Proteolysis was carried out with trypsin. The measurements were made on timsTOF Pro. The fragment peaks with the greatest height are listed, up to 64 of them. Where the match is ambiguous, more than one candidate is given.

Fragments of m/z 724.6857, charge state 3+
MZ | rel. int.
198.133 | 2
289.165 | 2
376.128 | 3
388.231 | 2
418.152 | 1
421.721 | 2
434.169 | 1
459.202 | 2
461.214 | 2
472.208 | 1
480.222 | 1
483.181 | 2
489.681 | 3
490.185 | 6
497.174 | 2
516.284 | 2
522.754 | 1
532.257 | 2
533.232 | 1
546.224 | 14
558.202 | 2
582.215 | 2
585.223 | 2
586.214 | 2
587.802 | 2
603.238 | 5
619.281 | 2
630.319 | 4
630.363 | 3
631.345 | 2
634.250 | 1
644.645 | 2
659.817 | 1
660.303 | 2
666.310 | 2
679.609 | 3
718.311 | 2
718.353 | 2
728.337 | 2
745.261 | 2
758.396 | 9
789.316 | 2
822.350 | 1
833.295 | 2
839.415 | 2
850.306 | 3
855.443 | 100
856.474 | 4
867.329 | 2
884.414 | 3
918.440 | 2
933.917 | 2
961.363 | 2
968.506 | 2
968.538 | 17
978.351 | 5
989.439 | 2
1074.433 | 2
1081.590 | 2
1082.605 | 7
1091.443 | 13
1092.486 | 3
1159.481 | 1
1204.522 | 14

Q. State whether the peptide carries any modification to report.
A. Yes, the peptide bears carbamidomethylation on C8.

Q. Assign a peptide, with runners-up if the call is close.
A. {"NTSDANSC(+57.02)QIIIPQNQVNR": "secure, 99%"}

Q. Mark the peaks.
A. 855.44 -> y7, 968.54 -> y8, 1204.52 -> b11, 1091.44 -> b10, 758.40 -> y6, 978.35 -> b9, 603.24 -> b6, 630.32 -> y5, 850.31 -> b8, 376.13 -> int(SC(+57.02)Q), 586.21 -> b6-NH3, 585.22 -> b6-H2O, 289.17 -> y2, 1074.43 -> b10-NH3, 388.23 -> y3, 516.28 -> y4, 1081.59 -> y9, 418.15 -> b4